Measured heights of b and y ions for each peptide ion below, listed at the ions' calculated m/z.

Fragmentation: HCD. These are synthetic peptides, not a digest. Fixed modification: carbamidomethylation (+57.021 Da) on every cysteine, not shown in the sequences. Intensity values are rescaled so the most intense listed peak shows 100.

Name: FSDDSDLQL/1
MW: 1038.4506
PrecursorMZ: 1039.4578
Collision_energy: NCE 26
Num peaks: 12
235.108 9 b2
260.160 23 y2
350.135 8 b3
373.245 11 y3
465.162 31 b4
488.271 3 y4
552.194 22 b5
575.304 4 y5
667.221 95 b6
690.330 3 y6
780.305 100 b7
908.363 87 b8

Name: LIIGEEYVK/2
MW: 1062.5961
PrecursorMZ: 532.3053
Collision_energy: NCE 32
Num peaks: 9
147.113 27 y1
227.175 35 b2
246.181 4 y2
409.245 7 y3
538.287 7 y4
667.330 5 y5
724.351 38 y6
837.435 100 y7
950.519 6 y8

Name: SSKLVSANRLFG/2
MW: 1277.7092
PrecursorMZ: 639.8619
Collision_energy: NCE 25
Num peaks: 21
175.071 2 b2
223.108 4 y2
303.166 19 b3
416.250 45 b4
472.270 5 b9++
492.293 3 y4
515.319 40 b5
528.812 31 b10++
552.830 38 y10++
596.346 5 y11++
602.346 41 b11++
602.351 41 b6
606.336 10 y5
673.388 4 b7
677.373 20 y6
764.405 100 y7
863.473 91 y8
943.532 3 b9
976.557 56 y9
1056.616 4 b10
1104.652 3 y10

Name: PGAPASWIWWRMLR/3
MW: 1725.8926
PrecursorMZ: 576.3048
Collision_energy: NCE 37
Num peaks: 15
155.081 83 b2
175.119 31 y1
226.119 30 b3
419.243 5 y3
474.255 4 y6++
530.797 7 y7++
623.837 8 y8++
667.353 21 y9++
702.872 26 y10++
751.398 100 y11++
761.424 2 y5
786.916 13 y12++
815.427 73 y13++
947.503 5 y6
1060.587 3 y7

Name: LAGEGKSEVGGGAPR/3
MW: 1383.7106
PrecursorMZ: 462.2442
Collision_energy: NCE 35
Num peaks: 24
172.108 1 y3++
175.119 14 y1
185.128 33 b2
229.130 3 y5++
242.150 5 b3
257.640 2 y6++
272.172 26 y2
343.209 5 y3
371.193 2 b4
400.230 13 y4
457.252 28 y5
479.259 12 y10++
507.770 30 y11++
514.273 100 y6
572.291 7 y12++
600.802 63 y13++
613.342 36 y7
636.321 66 y14++
643.341 2 b7
742.384 26 y8
772.384 8 b8
829.416 80 y9
957.511 4 y10
1014.533 7 y11

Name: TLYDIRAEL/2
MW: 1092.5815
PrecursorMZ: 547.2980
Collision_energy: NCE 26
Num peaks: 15
132.102 3 y1
215.139 32 b2
378.202 2 b3
440.232 7 y7++
481.751 1 b8++
488.283 4 y4
493.229 1 b4
496.774 1 y8++
601.367 14 y5
716.394 21 y6
762.414 1 b6
833.452 1 b7
879.457 100 y7
962.494 4 b8
992.541 2 y8

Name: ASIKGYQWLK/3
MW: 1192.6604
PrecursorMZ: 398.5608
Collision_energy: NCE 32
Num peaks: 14
147.113 63 y1
159.076 27 b2
260.197 36 y2
446.276 36 y3
457.277 4 b5
461.761 55 y7++
518.303 5 y8++
561.819 11 y9++
574.335 11 y4
620.340 10 b6
737.398 8 y5
748.399 8 b7
794.420 100 y6
922.515 50 y7

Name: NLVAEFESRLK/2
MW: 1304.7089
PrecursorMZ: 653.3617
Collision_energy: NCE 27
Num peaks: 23
147.113 6 y1
228.134 67 b2
260.197 5 y2
327.203 52 b3
390.224 1 y6++
398.240 10 b4
416.298 3 y3
454.745 2 y7++
490.264 9 y8++
503.330 12 y4
523.767 4 b9++
527.282 5 b5
539.798 43 y9++
596.340 10 y10++
632.373 12 y5
674.351 1 b6
779.441 28 y6
803.393 1 b7
908.484 29 y7
979.521 100 y8
1046.526 5 b9
1078.589 47 y9
1159.611 4 b10

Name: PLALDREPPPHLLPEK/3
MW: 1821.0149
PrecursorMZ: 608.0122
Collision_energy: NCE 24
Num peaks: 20
147.113 41 y1
187.108 11 y3++
211.144 58 b2
282.181 10 b3
373.208 42 y3
398.222 10 b7++
446.748 39 b8++
465.774 16 y8++
495.274 21 b9++
510.292 14 b5
514.300 82 y9++
612.330 45 b11++
656.872 14 y11++
668.872 33 b12++
714.386 29 y12++
725.414 40 b13++
770.928 22 y13++
795.436 39 b7
806.446 100 y14++
838.462 34 b15++

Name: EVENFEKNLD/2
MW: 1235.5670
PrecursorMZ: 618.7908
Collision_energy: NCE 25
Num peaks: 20
134.045 19 y1
229.118 37 b2
247.129 20 y2
358.161 7 b3
361.172 3 y3
440.214 3 y7++
472.204 2 b4
489.267 23 y4
495.730 14 b8++
504.735 6 y8++
552.272 11 b9++
618.309 100 y5
619.272 43 b5
748.315 11 b6
765.378 30 y6
876.410 14 b7
879.421 31 y7
990.453 56 b8
1008.463 49 y8
1103.537 3 b9